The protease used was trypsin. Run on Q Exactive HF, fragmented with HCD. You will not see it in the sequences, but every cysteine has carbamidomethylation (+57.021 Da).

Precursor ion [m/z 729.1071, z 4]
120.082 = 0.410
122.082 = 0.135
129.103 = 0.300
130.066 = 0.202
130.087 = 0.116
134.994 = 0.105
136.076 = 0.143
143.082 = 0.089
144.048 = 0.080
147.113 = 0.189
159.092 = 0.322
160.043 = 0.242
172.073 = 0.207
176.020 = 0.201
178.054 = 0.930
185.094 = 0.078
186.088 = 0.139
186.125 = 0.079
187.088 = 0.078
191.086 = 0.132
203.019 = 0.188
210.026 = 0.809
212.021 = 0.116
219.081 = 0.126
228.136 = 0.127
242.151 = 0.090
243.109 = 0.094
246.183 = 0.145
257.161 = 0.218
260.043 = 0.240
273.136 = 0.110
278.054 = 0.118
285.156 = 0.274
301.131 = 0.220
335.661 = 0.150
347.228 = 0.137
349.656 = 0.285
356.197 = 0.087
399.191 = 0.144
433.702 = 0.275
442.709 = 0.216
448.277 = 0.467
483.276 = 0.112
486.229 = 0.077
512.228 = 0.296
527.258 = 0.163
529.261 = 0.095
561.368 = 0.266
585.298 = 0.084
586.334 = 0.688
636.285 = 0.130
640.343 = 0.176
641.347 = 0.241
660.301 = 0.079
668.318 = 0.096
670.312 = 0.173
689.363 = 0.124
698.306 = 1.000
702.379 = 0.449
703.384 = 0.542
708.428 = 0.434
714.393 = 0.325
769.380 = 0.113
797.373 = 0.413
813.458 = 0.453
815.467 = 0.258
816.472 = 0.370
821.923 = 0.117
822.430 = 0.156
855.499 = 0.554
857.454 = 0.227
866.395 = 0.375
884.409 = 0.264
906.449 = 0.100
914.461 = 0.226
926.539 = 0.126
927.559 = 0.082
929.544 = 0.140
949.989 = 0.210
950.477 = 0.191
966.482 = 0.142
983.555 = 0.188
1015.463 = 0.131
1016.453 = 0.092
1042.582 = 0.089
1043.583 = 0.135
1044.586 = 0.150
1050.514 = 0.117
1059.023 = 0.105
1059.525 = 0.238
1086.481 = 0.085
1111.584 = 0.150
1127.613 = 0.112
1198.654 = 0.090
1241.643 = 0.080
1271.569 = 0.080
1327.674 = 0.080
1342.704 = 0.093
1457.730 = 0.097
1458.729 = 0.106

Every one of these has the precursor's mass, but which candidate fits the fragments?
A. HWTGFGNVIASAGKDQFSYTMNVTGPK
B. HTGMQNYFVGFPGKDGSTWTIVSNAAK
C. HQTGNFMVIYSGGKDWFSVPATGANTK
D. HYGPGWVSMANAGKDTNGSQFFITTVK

HYGPGWVSMANAGKDTNGSQFFITTVK, option D.

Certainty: 99%
Peak assignments:
147.113,y1
246.183,y2
347.228,y3
448.277,y4
561.368,y5
708.428,y6
855.499,y7
983.555,y8
1127.613,y10
1241.643,y11
1342.704,y12
1457.730,y13
821.923,y15^2
857.454,y16^2
914.461,y17^2
949.989,y18^2
1059.023,y20^2
301.131,b2
512.228,b5
698.306,b6
349.656,b6^2
797.373,b7
399.191,b7^2
884.409,b8
442.709,b8^2
1015.463,b9
1086.481,b10
1271.569,b12
636.285,b12^2
486.229,b14^3
129.103,y1-H2O
130.087,y1-NH3
483.276,y8-H2O^2
1050.514,y20-NH3^2
866.395,b8-H2O
433.702,b8-H2O^2
273.136,a2
670.312,a6
769.380,a7
172.073,internal NG
186.088,internal AN
186.125,internal GK
191.086,internal SM-CO
219.081,internal SM
243.109,internal NAG
257.161,internal AGK
120.082,Imm-F
136.076,Imm-Y
159.092,Imm-W
822.430,y15^2 iso1
1059.525,y20^2 iso1
1458.729,y13 iso1